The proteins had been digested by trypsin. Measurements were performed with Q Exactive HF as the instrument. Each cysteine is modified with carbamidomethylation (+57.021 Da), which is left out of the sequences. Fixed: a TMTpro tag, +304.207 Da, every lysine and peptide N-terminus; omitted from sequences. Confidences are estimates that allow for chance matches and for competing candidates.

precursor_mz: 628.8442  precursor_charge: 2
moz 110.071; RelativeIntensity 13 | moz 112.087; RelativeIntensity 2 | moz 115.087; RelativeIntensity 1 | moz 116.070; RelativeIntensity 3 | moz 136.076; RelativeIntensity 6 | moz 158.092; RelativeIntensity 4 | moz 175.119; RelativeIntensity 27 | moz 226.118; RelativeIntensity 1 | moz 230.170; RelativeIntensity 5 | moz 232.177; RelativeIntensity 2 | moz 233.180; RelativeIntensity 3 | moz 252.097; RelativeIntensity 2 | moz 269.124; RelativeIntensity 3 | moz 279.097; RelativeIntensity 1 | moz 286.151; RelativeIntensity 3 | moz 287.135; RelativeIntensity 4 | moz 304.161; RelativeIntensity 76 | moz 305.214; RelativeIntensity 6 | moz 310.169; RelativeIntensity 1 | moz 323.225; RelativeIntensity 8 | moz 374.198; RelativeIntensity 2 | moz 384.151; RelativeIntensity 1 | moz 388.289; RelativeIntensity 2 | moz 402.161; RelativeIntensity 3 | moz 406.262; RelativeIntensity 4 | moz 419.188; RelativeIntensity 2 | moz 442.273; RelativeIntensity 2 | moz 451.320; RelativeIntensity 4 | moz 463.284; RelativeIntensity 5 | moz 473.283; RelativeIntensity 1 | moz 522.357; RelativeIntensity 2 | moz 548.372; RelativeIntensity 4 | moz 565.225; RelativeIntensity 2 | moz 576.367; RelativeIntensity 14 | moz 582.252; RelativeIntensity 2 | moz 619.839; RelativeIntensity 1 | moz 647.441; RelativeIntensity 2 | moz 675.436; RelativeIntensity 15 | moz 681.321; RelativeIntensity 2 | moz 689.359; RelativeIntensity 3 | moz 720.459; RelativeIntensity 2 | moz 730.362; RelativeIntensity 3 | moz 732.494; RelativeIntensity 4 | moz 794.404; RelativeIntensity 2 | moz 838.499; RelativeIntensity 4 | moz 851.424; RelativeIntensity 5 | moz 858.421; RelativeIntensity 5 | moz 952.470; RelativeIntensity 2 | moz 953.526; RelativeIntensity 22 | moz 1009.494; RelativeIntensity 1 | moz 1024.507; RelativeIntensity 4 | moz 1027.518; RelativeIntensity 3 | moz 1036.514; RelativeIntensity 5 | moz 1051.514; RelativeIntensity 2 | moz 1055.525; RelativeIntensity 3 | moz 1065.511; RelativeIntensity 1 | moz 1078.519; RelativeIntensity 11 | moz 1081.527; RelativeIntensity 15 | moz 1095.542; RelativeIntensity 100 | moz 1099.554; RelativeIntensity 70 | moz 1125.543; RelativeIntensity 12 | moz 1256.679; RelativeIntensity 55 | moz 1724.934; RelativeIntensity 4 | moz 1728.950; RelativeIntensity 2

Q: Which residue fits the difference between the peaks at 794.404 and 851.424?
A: The step is 57.020; glycine (G) has residue mass 57.021 and matches it.

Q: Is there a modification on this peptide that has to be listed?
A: No.

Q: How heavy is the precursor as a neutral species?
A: The expression (m/z − 1.00728) × 2 evaluates to 1255.674 Da.

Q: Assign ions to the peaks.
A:
- y1 +R, 175.119
- y2 +E, 304.161
- y3 +D, 419.188
- y4 +Y, 582.252
- y5 +V, 681.321
- y6 +L, 794.404
- y7 +G, 851.424
- b1 +T, 406.262
- b2 +G, 463.284
- b3 +L, 576.367
- b4 +V, 675.436
- b5 +Y, 838.499
- b6 +D, 953.526
- y1-NH3, 158.092
- y2-H2O, 286.151
- y2-NH3, 287.135
- y3-NH3, 402.161
- y4-NH3, 565.225
- a3, 548.372
- a4, 647.441
- parent-H2O++, 619.839
- parent, 1256.679
- imm R-NH3, 112.087
- imm Y, 136.076
- cleaved tag, 305.214

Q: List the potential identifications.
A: TGLVYDER
How sure: firm
Lower-ranked matches: n/a

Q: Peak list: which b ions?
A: b1, b2, b3, b4, b5 and b6.

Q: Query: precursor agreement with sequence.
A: Referenced to the computed m/z of 628.8439, the error is +0.4 ppm.